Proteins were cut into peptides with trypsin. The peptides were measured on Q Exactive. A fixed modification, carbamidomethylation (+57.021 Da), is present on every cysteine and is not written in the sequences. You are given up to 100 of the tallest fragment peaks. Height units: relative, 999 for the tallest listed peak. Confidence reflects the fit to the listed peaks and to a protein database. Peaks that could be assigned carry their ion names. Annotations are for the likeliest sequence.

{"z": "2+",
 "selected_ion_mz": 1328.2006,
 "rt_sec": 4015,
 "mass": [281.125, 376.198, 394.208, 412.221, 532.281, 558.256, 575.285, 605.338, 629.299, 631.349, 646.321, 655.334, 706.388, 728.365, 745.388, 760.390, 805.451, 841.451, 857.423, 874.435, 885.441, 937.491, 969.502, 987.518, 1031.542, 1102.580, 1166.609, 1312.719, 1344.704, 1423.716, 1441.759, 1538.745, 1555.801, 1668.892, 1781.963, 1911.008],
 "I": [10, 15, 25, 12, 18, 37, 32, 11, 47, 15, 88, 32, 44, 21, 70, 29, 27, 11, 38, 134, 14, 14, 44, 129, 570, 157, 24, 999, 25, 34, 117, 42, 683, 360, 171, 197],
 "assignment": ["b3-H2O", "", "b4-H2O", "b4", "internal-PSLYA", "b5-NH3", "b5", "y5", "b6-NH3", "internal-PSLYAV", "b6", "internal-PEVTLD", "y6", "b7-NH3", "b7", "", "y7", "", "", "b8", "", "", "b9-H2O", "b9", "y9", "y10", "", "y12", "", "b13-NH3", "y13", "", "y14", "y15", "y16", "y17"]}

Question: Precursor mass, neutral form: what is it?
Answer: 2654.387 Da. Working: subtract the proton mass 1.00728 from the m/z, then multiply by 2.

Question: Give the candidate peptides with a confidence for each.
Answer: NPSLYAVELINEPLAPEVTLDMVK
P(correct): 99%
Alternatives: none in contention

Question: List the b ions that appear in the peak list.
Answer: b4, b5, b6, b7, b8 and b9.

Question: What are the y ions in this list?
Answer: y5, y6, y7, y9, y10, y12, y13, y14, y15, y16 and y17.